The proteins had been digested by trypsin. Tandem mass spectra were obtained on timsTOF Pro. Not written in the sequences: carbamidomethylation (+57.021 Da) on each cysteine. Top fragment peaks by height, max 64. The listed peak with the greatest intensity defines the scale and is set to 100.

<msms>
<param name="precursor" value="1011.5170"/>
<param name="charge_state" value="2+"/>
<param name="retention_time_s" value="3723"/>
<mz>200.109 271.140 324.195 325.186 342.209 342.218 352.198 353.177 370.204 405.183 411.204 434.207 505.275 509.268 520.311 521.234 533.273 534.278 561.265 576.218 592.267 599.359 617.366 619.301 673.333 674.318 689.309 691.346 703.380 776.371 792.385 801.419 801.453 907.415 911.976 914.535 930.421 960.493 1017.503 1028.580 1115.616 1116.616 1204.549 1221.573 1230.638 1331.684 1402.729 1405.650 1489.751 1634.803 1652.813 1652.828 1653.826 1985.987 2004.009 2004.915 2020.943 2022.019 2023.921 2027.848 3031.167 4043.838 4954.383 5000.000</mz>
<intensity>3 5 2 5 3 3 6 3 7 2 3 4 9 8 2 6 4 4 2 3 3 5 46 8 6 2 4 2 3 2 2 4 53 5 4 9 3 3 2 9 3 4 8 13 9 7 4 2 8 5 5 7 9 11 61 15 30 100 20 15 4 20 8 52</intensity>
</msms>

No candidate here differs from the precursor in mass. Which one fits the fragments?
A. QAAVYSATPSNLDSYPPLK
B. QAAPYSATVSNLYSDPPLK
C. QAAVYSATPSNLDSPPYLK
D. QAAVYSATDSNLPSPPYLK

Answer: D
b and y ion matches: 13 for A, 2 for B, 14 for C and 20 for D.

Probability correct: 99%
Labelled peaks:
520.311,y4+
617.366,y5+
801.453,y7+
914.535,y8+
1028.580,y9+
1115.616,y10+
1230.638,y11+
1331.684,y12+
1402.729,y13+
1489.751,y14+
1652.813,y15+
911.976,y17++
271.140,b3+
370.204,b4+
533.273,b5+
691.346,b7+
792.385,b8+
907.415,b9+
1221.573,b12+
1405.650,b14+
1634.803,y15-H2O+
352.198,b4-H2O+
353.177,b4-NH3+
673.333,b7-H2O+
674.318,b7-NH3+
1204.549,b12-NH3+
505.275,a5+
2022.019,precursor+
325.186,internal-NLP
1116.616,y10+ isotope
1653.826,y15+ isotope